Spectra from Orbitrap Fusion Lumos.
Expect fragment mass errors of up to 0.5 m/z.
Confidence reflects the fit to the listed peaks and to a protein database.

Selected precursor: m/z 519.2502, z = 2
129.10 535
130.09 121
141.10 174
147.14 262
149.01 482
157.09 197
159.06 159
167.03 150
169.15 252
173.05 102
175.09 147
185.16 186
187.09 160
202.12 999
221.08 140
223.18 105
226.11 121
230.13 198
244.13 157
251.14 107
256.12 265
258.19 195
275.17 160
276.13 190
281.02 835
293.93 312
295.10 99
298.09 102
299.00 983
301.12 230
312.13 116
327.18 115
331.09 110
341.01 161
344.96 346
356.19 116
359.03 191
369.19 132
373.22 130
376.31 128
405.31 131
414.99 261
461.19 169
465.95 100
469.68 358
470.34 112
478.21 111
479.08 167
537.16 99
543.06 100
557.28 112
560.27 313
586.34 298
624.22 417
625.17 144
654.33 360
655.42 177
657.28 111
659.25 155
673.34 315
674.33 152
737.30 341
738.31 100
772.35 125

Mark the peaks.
{"y1-18": 129.10, "y1": 147.14, "b2": 202.12, "y2-18": 276.13, "y2": 293.93, "b3": 301.12, "y6^2": 369.19, "y4": 537.16, "y5": 624.22, "y5 isotope": 625.17, "y6": 737.30, "y6 isotope": 738.31}

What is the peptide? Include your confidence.
SNVLSNEM[+15.9949]K
Certainty: confident

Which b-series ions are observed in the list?
b2 and b3.

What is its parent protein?
Structural maintenance of chromosomes protein 4 (Smc4, Q8CG47), residues 353 to 361.

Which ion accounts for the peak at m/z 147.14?
m/z: 147.14 | Ion: y1 | Description: the last residue (K), charge 1+

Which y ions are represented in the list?
y1, y2, y4, y5 and y6.